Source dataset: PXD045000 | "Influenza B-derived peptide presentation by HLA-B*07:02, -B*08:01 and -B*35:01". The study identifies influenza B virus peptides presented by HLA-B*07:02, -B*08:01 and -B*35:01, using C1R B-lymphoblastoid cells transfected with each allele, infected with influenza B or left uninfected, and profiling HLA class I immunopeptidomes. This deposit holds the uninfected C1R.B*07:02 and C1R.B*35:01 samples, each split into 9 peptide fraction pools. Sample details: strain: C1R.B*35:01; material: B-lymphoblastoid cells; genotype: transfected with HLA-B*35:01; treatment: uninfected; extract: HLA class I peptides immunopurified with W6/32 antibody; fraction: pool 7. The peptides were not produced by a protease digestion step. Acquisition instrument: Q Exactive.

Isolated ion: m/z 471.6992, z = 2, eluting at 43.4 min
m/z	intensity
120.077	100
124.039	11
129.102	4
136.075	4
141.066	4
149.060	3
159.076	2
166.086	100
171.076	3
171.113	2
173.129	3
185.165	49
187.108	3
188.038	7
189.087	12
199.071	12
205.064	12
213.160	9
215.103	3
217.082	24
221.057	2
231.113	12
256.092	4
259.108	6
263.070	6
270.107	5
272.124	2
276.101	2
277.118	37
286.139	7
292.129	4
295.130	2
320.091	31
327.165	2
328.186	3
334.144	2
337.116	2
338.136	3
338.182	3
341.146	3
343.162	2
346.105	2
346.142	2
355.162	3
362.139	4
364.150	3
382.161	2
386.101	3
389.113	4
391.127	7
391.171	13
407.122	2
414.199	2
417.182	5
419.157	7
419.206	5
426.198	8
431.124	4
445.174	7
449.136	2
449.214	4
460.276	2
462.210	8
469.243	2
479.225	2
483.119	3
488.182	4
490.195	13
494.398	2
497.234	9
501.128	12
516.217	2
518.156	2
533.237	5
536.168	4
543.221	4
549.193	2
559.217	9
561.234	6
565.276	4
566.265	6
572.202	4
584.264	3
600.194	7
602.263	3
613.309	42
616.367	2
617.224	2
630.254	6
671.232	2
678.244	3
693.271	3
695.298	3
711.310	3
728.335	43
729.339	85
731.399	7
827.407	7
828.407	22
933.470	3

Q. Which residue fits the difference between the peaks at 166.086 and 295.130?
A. A gap of 129.044 fits glutamate (E), residue mass 129.043.

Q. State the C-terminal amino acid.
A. Phenylalanine, F.

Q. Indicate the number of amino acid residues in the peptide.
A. Residues: 9.

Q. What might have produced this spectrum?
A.
- GM[Oxidation]DVAASEF | 0.99

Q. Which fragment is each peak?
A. 166.086 = y(1); 295.130 = y(2); 382.161 = y(3); 205.064 = b(2); 320.091 = b(3); 419.157 = b(4); 490.195 = b(5); 561.234 = b(6); 277.118 = y(2)-H2O; 364.150 = y(3)-H2O; 141.066 = b(2)-CH4SO; 256.092 = b(3)-CH4SO; 355.162 = b(4)-CH4SO; 426.198 = b(5)-CH4SO; 497.234 = b(6)-CH4SO; 543.221 = b(6)-H2O; 584.264 = b(7)-CH4SO; 630.254 = b(7)-H2O; 533.237 = a(6); 286.139 = DVA internal; 362.139 = M[Oxidation]DV internal